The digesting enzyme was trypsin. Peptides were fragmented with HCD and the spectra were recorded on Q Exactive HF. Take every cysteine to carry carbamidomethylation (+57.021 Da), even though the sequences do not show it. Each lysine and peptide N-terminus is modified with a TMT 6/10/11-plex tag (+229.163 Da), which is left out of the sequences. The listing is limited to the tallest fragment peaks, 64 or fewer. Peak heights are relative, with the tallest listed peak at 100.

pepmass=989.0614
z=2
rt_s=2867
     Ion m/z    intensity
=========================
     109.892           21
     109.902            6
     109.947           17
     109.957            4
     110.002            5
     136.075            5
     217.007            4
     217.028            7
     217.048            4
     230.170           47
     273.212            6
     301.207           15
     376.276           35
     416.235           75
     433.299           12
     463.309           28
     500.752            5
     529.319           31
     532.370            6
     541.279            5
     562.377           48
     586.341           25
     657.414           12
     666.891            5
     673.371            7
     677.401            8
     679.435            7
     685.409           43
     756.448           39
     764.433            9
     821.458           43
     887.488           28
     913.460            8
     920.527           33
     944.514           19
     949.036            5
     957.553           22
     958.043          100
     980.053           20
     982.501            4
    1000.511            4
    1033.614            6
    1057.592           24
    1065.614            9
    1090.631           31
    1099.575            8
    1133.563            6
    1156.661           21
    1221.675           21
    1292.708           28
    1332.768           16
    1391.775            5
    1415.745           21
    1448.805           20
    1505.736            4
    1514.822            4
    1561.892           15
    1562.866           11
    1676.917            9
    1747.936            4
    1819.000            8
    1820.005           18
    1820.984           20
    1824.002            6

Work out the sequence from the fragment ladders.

For the precursor at m/z 989.0614 in charge state 2+, the neutral mass is 1976.108 Da.

Starting from water plus a proton (19.018), the y series reads from the C-terminus:
y1 376.276: +357.258 = K(+229.16)
y2 463.309: +87.033 = S
y3 562.377: +99.068 = V
y4 677.401: +115.024 = D
y5 764.433: +87.032 = S
y6 821.458: +57.025 = G
y7 920.527: +99.069 = V
y8 1033.614: +113.087 = L/I
y9 1090.631: +57.017 = G
y10 1221.675: +131.044 = M
y11 1292.708: +71.033 = A
y12 1391.775: +99.067 = V
y13 1448.805: +57.030 = G
y14 1561.892: +113.087 = L/I
y15 1676.917: +115.025 = D
From the end of the y ladder to the whole peptide (MH+): 300.20 = A with the terminal +229.16

For the b series, read from the N-terminus and start from a proton (1.007):
b1 301.207: +300.200 = A with the terminal +229.16
b2 416.235: +115.028 = D
b3 529.319: +113.084 = L/I
b4 586.341: +57.022 = G
b5 685.409: +99.068 = V
b6 756.448: +71.039 = A
b7 887.488: +131.040 = M
b8 944.514: +57.026 = G
b9 1057.592: +113.078 = L/I
b10 1156.661: +99.069 = V
b ion 1415.745: +259.084 = a gap (could be C(+57.02) + V, or M + Q, in either order)
b ion 1514.822: +99.077 = V
Mass difference, last b ion to MH+ minus H2O: 444.28 = a gap (could be K(+229.16) + S, in either order)

The peptide matched here is ADIGVAMGIVGSDVSK; its mass is calculated as 1976.102 Da. These steps cannot tell L from I.

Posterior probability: 99%
Annotated peaks: y(1) at 376.276, y(2) at 463.309, y(3) at 562.377, y(4) at 677.401, y(5) at 764.433, y(6) at 821.458, y(7) at 920.527, y(8) at 1033.614, y(9) at 1090.631, y(10) at 1221.675, y(11) at 1292.708, y(12) at 1391.775, y(13) at 1448.805, y(14) at 1561.892, y(15) at 1676.917, b(1) at 301.207, b(2) at 416.235, b(3) at 529.319, b(4) at 586.341, b(5) at 685.409, b(6) at 756.448, b(7) at 887.488, b(8) at 944.514, b(9) at 1057.592, b(10) at 1156.661, b(13) at 1415.745, b(14) at 1514.822, a(1) at 273.212, a(5) at 657.414, p-18^2 at 980.053, intact tag at 230.170
Probable co-eluting peptide: YGGPPPDSVYSGVQPGIGTEVFVGK (3+), giving y(2) at 433.299, y(3) at 532.370, y(4) at 679.435, b(7) at 913.460, y(8) at 1065.614, y(11) at 1332.768